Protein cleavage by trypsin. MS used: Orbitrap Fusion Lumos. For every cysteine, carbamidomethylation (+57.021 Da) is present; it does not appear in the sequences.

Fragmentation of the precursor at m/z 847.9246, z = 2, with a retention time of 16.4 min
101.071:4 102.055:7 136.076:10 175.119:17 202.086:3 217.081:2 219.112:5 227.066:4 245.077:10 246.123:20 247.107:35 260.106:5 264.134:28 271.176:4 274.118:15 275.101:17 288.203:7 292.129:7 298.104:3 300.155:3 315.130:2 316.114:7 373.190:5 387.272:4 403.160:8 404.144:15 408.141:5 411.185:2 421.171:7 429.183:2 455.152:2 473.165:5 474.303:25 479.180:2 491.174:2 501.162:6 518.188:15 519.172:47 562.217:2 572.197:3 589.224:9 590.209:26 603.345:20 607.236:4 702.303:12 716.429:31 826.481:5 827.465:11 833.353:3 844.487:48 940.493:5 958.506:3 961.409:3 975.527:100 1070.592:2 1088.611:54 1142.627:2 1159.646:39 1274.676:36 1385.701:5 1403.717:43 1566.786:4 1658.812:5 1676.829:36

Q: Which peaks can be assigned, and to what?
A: y8 at 975.527 | y9 at 1088.611 | y7 at 844.487 | b4-NH3 at 519.172 | y12 at 1403.717 | y10 at 1159.646 | y11 at 1274.676 | y6 at 716.429 | a2 at 264.134 | b5-NH3 at 590.209 | y4 at 474.303 | y5 at 603.345 | b2-NH3 at 275.101 | y1 at 175.119 | b4-H2O at 518.188 | b2-H2O at 274.118 | b3-NH3 at 404.144 | b6-H2O at 702.303 | y7-NH3 at 827.465 | internal ED at 245.077 | imm. Y at 136.076 | b5-H2O at 589.224 | b3-H2O at 403.160 | internal EDA at 316.114 | y2 at 288.203 | b2 at 292.129 | b3 at 421.171 | imm. E at 102.055 | internal MQ at 260.106 | y12-H2O at 1385.701 | internal YED at 408.141 | internal LMQ at 373.190 | y7-H2O at 826.481 | y13 at 1566.786 | a1 at 101.071 | y3 at 387.272 | b5 at 607.236 | y2-NH3 at 271.176 | internal ED-H2O at 227.066 | y8-NH3 at 958.506 | b8-H2O at 961.409 | b7-H2O at 833.353 | internal EDA-H2O at 298.104 | internal DAL at 300.155 | internal YEDA at 479.180 | y9-H2O at 1070.592 | internal ES at 217.081 | y10-NH3 at 1142.627

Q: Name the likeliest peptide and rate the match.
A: QYEDALMQLESVLR
Match confidence: 99%
Alternatives: none

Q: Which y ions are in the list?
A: y1, y2, y3, y4, y5, y6, y7, y8, y9, y10, y11, y12 and y13.

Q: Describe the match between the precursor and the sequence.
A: Calculated m/z 847.9245 implies an error of +0.1 ppm.

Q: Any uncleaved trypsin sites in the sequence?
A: No.